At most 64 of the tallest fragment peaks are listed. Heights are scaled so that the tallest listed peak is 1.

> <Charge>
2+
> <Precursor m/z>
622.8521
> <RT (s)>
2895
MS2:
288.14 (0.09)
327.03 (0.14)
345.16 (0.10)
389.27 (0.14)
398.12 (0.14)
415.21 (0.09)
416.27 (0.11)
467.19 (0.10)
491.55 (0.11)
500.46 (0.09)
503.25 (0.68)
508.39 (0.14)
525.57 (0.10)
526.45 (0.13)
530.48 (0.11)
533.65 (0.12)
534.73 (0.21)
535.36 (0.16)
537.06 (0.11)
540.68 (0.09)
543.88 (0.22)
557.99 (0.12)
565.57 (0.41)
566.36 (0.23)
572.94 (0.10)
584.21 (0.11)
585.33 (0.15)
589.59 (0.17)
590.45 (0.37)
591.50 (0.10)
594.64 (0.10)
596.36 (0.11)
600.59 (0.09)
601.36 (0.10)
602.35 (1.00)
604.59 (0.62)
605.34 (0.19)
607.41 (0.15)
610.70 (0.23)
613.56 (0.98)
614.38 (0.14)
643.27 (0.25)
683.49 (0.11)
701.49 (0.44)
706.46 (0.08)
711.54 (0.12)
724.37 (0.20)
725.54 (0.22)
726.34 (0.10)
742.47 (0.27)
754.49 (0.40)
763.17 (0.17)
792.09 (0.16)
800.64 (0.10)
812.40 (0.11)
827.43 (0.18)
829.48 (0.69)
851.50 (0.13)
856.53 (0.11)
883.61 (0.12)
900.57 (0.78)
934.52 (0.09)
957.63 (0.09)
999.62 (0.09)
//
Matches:
1. ASSVAQVVNTLR (0.99)
Modified residues: none; Monoisotopic mass: 1243.6884 Da; Precursor mass error: +1.0 ppm; Explained intensity: 48%; Bond coverage: 8 of 11; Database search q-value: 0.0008; Neutral mass: 1243.690 Da
Fragment matches: 288.14 -> y2; 327.03 -> b4-H2O; 345.16 -> b4; 389.27 -> y3; 398.12 -> b5-H2O; 416.27 -> b5; 500.46 -> y9²⁺; 503.25 -> y4; 585.33 -> y5-NH3; 602.35 -> y5; 613.56 -> precursor-H2O²⁺; 643.27 -> b7; 701.49 -> y6; 724.37 -> b8-H2O; 742.47 -> b8; 829.48 -> y7; 856.53 -> b9; 900.57 -> y8; 957.63 -> b10; 999.62 -> y9

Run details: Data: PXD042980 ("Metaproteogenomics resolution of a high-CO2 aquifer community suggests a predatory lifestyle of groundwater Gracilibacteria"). Experimental condition: organism: groundwater microbial community; material: filtered groundwater biomass; setting: high-CO2 cold-water geyser groundwater; extract: SDS protein extract, in-gel tryptic digest. Proteins were proteolysed with trypsin. Instrument = LTQ Orbitrap Elite; fragmentation = CID. Fragment tolerance: 0.5 m/z.